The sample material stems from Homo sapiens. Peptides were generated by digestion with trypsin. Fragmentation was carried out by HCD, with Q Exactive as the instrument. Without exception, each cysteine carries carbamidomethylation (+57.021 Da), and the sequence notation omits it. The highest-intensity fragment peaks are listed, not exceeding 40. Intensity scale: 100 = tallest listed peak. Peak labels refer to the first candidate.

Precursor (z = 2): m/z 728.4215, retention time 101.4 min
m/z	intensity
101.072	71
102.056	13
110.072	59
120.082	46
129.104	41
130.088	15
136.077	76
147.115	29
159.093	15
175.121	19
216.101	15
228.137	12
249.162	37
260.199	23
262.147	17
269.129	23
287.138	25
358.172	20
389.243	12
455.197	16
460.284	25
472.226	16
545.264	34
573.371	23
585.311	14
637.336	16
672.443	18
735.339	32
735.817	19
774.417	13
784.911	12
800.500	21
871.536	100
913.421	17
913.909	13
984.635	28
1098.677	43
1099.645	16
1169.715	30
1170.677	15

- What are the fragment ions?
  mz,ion
147.12,y1
260.20,y2
389.24,y3
460.28,y4
573.37,y5
672.44,y6
800.50,y7
871.54,y8
984.64,y9
1098.68,y10
1169.72,y11
287.14,b3
358.17,b4
472.23,b5
585.31,b6
129.10,y1-H2O
130.09,y1-NH3
269.13,b3-H2O
455.20,b5-NH3
101.07,imm(Q)
102.06,imm(E)

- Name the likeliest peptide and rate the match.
  ASQANIAQVLAELK (99%)

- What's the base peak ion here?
  The signal at m/z 871.536 corresponds to y8, namely the last 8 residues (AQVLAELK), charge 1+.